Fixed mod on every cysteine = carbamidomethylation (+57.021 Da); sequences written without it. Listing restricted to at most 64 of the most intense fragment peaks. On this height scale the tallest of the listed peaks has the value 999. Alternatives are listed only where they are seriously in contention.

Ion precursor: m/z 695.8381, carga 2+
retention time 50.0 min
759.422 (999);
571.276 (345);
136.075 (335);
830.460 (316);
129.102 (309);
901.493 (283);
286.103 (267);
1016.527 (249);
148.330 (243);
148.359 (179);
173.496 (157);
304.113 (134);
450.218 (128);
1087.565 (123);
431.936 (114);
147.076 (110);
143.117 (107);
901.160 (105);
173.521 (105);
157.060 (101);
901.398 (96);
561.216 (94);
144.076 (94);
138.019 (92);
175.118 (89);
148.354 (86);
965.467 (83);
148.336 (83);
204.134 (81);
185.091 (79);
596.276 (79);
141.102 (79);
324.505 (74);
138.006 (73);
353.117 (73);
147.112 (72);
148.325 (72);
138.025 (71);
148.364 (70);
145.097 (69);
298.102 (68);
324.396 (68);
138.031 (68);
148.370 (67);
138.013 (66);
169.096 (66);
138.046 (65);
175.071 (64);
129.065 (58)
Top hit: SSEADAAPLVSSEK - almost certain
Precursor error: -0.5 ppm
Bond coverage: 8 of 13
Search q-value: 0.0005
Annotated peaks: 129.10 (y1-H2O), 141.10 (internal AP-CO), 147.08 (a2), 147.11 (y1), 157.06 (b2-H2O), 169.10 (internal AP), 175.07 (b2), 286.10 (b3-H2O), 304.11 (b3), 450.22 (y4), 561.22 (b6), 759.42 (y7), 830.46 (y8), 901.49 (y9), 1016.53 (y10), 1087.57 (y11)

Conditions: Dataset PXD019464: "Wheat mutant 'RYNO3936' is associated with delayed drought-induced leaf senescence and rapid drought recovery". Sampled organism(s): Triticum aestivum. The sample: material: leaf. Proteins were digested with trypsin. Acquired on Orbitrap Fusion.